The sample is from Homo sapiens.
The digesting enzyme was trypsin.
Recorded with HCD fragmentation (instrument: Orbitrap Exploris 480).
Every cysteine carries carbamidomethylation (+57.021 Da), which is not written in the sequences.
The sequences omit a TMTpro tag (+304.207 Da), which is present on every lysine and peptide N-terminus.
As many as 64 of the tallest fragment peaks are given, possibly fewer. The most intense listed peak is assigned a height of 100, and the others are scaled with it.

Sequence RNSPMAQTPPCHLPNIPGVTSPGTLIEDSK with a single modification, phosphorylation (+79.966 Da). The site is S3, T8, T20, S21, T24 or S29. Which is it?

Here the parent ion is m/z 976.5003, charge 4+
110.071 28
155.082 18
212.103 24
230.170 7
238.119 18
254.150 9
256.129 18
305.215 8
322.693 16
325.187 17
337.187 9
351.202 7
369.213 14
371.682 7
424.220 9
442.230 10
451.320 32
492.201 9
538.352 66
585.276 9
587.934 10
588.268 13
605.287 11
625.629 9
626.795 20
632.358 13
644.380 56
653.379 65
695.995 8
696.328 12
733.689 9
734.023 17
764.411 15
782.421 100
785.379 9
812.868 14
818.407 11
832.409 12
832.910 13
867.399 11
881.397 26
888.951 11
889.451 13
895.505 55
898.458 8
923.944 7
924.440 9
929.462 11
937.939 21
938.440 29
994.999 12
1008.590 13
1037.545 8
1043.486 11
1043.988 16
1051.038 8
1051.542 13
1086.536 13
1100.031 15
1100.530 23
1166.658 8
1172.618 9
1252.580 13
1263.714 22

Modified at S3: RNS(+79.97)PMAQTPPCHLPNIPGVTSPGTLIEDSK. A fit to b3^2+ at 371.682 and b7^2+ at 585.276 is obtained with S3 and not with T8. A fit to b12^2+ at 881.397, b13^2+ at 937.939 and b16^2+ at 1100.031 is obtained with S3 and not with T20. The modification must be on S3, not on S21, to fit b12^2+ at 881.397, b13^2+ at 937.939 and b16^2+ at 1100.031.

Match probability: 0.99
Fragment assignments:
  110.071 imm H
  155.082 int PG
  212.103 int PN
  238.119 int PGT-H2O
  254.150 int PGV
  256.129 int PGT
  305.215 whole tag
  322.693 b3-H3PO4^2+
  325.187 int LPN
  369.213 int PGTL
  371.682 b3^2+
  424.220 int QTPP
  442.230 int PGVTS
  451.320 y1
  492.201 int PPCH
  538.352 y2
  585.276 b7^2+
  587.934 b12^3+
  588.268 b12^3+ iso1
  605.287 int PPCHL
  625.629 b13^3+
  626.795 b8-H2O^2+
  632.358 y9^2+
  644.380 b3-H3PO4
  653.379 y3
  695.995 b15^3+
  696.328 b15^3+ iso1
  733.689 b16^3+
  734.023 b16^3+ iso1
  764.411 y4-H2O
  782.421 y4
  812.868 b11^2+
  832.409 b12-H3PO4^2+
  832.910 y28^4+
  881.397 b12^2+
  888.951 b13-H3PO4^2+
  889.451 b13-H3PO4^2+ iso1
  895.505 y5
  937.939 b13^2+
  938.440 b13^2+ iso1
  1008.590 y6
  1043.486 b15^2+
  1043.988 b15^2+ iso1
  1051.038 b16-H3PO4^2+
  1051.542 b16-H3PO4^2+ iso1
  1100.031 b16^2+
  1100.530 b16^2+ iso1
  1166.658 y8
  1172.618 b8-H3PO4
  1252.580 b8-H2O
  1263.714 y9